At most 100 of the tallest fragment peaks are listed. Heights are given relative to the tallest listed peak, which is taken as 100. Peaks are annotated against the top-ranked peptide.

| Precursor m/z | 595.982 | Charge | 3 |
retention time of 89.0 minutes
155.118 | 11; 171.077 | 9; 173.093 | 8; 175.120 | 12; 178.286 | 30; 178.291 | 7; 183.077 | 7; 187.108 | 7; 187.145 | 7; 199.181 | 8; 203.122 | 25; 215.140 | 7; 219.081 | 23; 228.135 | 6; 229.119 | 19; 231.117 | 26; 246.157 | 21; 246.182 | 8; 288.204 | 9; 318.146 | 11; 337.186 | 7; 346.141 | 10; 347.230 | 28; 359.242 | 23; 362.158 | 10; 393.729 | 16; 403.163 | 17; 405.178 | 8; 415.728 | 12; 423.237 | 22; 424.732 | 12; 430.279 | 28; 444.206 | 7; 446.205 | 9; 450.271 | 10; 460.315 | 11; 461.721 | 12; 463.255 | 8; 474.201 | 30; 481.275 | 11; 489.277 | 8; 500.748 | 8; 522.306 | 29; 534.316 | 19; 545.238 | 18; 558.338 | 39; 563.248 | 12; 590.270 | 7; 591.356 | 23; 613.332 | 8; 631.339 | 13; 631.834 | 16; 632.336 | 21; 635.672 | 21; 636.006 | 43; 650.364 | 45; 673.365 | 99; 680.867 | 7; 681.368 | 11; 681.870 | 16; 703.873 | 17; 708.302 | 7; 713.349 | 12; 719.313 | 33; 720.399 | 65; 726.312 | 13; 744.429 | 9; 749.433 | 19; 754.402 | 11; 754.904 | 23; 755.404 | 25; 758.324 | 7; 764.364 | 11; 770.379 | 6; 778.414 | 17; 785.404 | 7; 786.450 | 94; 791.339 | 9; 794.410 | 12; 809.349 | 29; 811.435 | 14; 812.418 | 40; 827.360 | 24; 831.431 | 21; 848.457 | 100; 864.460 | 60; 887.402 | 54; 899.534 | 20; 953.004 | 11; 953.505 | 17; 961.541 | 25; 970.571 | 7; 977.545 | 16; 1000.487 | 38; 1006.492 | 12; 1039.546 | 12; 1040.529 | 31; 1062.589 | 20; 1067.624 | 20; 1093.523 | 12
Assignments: 175.120 [y1 +R]; 246.157 [y2 +A]; 359.242 [y3 +I]; 430.279 [y4 +A]; 558.338 [y5 +Q]; 673.365 [y6 +D]; 337.186 [y6 2+]; 786.450 [y7 +L]; 393.729 [y7 2+]; 899.534 [y8 +I]; 450.271 [y8 2+]; 970.571 [y9 +A]; 1067.624 [y10 +P]; 534.316 [y10 2+]; 778.414 [y14 2+]; 231.117 [b2 +VM]; 362.158 [b3 +M]; 590.270 [b5 +ID]; 719.313 [b6 +E]; 887.402 [b8 +PA]; 1000.487 [b9 +I]; 203.122 [a2]
Candidate peptides:
- VMMIDEPAILDQAIAR (99%)
Modifications: none
Molecular formula: C77H132N20O24S2
Calculated monoisotopic mass: 1784.9165 Da
Share of listed intensity explained: 31%
Backbone bonds with an ion: 13 of 15
Protein match: Sugar phosphatase YidA (yidA, P0A8Y5)
Species: Escherichia coli
Measured neutral mass: 1784.924 Da
Order not fixed by the main ion series: V1-M2, I4-D5

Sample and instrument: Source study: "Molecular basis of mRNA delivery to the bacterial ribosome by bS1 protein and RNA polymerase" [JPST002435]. Species sampled: Escherichia coli. Protease: trypsin. Instrument used: Orbitrap Fusion Lumos. Fragmentation used: HCD.